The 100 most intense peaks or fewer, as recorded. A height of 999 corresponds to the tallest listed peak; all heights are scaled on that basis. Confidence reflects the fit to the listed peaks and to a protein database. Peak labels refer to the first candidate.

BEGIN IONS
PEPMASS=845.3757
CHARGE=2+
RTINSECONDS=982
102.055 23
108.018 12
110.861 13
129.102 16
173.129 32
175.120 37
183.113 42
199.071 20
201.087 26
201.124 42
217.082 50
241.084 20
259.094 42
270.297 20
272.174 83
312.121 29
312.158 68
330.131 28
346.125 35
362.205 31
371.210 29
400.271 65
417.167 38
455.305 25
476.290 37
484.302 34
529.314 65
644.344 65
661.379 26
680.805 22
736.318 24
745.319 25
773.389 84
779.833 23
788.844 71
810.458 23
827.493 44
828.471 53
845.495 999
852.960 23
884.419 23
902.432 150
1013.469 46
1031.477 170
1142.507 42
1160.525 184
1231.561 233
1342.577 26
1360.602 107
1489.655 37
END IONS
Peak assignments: y1 +R = 175.12, y2 +P = 272.17, y3 +K = 400.27, y4 +E = 529.31, y5 +D = 644.34, y6 +E = 773.39, y7 +E = 902.43, y8 +E = 1031.48, y9 +E = 1160.53, y10 +A = 1231.56, y11 +E = 1360.60, y11++ = 680.81, y12 +E = 1489.66, y12++ = 745.32, y13++ +S = 788.84, b2 +LS = 201.12, y7-H2O = 884.42, y8-H2O = 1013.47, y9-H2O = 1142.51, y12-H2O++ = 736.32, y13-H2O++ = 779.83, b2-H2O = 183.11, b3-H2O = 312.16, a2 = 173.13, internal-EA = 201.09, internal-SE = 217.08, internal-EE-H2O = 241.08, internal-EE = 259.09, internal-SEEA = 417.17, immonium E = 102.06
ID: LSEEAEEEEDEKPR
Conf.: 99%
Modified residues: none | Monoisotopic mass: 1688.7377 Da | Error: -0.5 ppm | Matched intensity: 56% | Bonds covered: 13 of 13 | From protein: Nucleolar protein 5, putative (TGME49_205510, S8F8S4) | Location: 468-481 | Measured neutral mass: 1688.737 Da

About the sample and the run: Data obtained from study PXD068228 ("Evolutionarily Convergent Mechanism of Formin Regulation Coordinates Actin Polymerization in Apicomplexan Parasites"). The biological source of the sample is Toxoplasma gondii ME49. Recorded for this sample: strain: ME49; extract: in-gel tryptic digest. Peptides were produced with trypsin as the protease. Measurements were performed with Orbitrap Eclipse as the instrument.